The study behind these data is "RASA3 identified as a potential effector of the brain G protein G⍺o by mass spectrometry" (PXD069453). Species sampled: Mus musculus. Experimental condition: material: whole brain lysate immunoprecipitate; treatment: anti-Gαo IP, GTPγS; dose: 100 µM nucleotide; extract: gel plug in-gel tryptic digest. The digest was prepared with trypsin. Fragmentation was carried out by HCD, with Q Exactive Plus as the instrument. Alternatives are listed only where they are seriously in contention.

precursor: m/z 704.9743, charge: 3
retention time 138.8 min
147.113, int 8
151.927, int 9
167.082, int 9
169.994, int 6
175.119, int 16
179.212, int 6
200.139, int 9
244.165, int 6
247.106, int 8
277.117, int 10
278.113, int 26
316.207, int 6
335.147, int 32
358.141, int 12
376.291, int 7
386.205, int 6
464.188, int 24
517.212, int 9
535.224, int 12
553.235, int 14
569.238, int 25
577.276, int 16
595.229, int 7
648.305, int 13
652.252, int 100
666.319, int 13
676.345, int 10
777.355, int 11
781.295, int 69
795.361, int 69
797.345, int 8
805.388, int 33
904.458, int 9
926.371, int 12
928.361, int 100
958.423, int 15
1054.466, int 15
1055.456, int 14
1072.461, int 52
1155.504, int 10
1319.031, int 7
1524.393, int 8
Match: [Acetyl]-THNSALEYNIFEGMEC[Carbamidomethyl]R (confidence 85%)
Molecular formula: C89H133N25O31S2
Calculated monoisotopic mass: 2111.9041 Da
Mass error: -1.4 ppm
Share of listed intensity explained: 74%
Cleavages seen: 12 of 16
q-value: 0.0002
From protein: Dihydropyrimidinase-related protein 2 (Dpysl2, O08553)
Location: 424-440
Residues whose order the peaks leave open: T1-A5
Fragment ions: 928.361 (y7); 652.252 (y5); 795.361 (b7); 781.295 (y6); 1072.461 (b9); 335.147 (y2); 278.113 (int(YN)); 569.238 (y9-H2O^2); 464.188 (y3); 175.119 (y1); 958.423 (b8); 1054.466 (b9-H2O); 553.235 (b5); 648.305 (b6-H2O); 666.319 (b6); 535.224 (b5-H2O); 777.355 (b7-H2O); 277.117 (b5^2); 595.229 (y4); 386.205 (int(NSAL))